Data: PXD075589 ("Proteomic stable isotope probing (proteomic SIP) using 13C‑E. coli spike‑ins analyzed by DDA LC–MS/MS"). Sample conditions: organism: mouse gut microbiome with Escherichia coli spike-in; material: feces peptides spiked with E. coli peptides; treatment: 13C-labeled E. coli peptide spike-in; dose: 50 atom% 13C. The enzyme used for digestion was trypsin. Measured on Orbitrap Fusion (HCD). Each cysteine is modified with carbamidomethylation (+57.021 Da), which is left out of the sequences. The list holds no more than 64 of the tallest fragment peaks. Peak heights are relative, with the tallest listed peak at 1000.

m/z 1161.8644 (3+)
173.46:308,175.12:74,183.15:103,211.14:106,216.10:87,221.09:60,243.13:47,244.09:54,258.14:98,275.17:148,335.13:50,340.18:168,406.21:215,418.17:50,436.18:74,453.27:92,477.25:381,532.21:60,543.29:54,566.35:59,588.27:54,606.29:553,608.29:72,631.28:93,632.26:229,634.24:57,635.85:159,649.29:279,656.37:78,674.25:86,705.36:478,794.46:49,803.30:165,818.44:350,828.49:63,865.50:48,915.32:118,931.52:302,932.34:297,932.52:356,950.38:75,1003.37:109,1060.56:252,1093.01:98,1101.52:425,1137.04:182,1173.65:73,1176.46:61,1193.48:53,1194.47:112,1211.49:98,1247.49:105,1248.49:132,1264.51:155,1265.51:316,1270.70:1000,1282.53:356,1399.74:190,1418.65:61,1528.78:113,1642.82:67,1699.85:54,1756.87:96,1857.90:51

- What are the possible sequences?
  GYNTNVGDEGGFAPSCTGGNEEPLELLVEAMQK
Confidence: 99%
Close rivals: none close

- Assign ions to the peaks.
  183.15 int PL-28
211.14 int PL
216.10 int NT
221.09 b2
243.13 int LE
244.09 int NE
258.14 y2-17
275.17 y2
335.13 b3
340.18 int EPL
406.21 y3
418.17 b4-18
436.18 b4
453.27 int PLEL
477.25 y4
532.21 b5-18
566.35 int PLELL
588.27 y5-18
606.29 y5
631.28 b6-18
632.26 b6-17
635.85 y11^2+
649.29 b6
705.36 y6
818.44 y7
931.52 y8
932.52 y8 M+1
950.38 b9
1060.56 y9
1093.01 y20-17^2+
1101.52 y20^2+
1137.04 y21^2+
1173.65 y10
1193.48 b12-18
1194.47 b12-17
1211.49 b12
1264.51 b13-18
1265.51 b13-17
1270.70 y11
1282.53 b13
1399.74 y12
1528.78 y13
1642.82 y14
1699.85 y15
1756.87 y16
1857.90 y17

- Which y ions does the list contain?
  y2, y3, y4, y5, y6, y7, y8, y9, y10, y11, y12, y13, y14, y15, y16, y17, y20 and y21.